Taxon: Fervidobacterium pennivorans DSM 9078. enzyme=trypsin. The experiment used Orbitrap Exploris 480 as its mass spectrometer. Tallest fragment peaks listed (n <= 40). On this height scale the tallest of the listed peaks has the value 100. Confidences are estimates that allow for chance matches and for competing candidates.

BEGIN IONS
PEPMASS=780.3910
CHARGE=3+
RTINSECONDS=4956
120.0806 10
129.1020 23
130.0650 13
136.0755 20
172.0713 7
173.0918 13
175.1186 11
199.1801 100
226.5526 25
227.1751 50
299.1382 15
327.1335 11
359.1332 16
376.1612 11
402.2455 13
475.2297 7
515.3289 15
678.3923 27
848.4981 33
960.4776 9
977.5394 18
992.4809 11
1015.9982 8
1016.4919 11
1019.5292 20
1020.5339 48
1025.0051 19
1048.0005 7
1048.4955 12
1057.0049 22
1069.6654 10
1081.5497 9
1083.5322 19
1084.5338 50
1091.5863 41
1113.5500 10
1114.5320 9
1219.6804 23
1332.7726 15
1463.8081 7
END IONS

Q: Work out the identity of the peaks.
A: 175.1186: y1; 402.2455: y3; 515.3289: y4; 678.3923: y5; 848.4981: y7; 977.5394: y8; 1091.5863: y9; 1219.6804: y10; 1332.7726: y11; 1463.8081: y12; 992.4809: y16 2+; 1057.0049: y17 2+; 1113.5500: y18 2+; 227.1751: b2; 960.4776: y16-CH4SO 2+; 1025.0051: y17-CH4SO 2+; 1048.0005: y17-H2O 2+; 1048.4955: y17-NH3 2+; 1081.5497: y18-CH4SO 2+; 199.1801: a2; 136.0755: immonium Y

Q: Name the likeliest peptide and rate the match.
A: ILEDEM[Oxidation]EMLKNEGLYINIR
Estimated confidence: 90%
Also possible: ILEDEMEM[Oxidation]LKNEGLYINIR - 5%